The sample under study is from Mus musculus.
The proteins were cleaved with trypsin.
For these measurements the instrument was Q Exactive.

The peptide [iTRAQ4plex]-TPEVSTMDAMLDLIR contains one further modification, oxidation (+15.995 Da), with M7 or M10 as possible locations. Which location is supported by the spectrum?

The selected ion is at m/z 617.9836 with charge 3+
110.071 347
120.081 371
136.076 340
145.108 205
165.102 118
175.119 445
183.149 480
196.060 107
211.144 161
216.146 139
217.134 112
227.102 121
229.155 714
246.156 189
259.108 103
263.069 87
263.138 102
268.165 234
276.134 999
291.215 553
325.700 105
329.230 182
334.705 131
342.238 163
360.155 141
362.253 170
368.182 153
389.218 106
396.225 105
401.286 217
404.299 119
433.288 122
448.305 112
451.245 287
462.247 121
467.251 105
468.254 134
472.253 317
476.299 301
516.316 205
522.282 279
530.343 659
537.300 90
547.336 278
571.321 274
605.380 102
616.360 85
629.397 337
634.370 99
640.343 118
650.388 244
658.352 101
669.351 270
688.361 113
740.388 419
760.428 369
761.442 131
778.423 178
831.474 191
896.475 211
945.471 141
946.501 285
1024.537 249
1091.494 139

The assignment to M7 agrees with y6 at 760.428, y7 at 831.474 and y8 at 946.501, while the assignment to M10 does not. The site of modification is M7; the peptide is [iTRAQ4plex]-TPEVSTM[Oxidation]DAMLDLIR.

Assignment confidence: confident, 99%
Ion assignments: y1 +R 175.119, y3 +LI 401.286, y4 +D 516.316, y5 +L 629.397, y6 +M 760.428, y7 +A 831.474, y8 +D 946.501, b1 +[iTRAQ4plex]-T 246.156, b3 +PE 472.253, b4 +V 571.321, b5 +S 658.352, b5-H2O 640.343, internal MLD 360.155, tag ion 145.108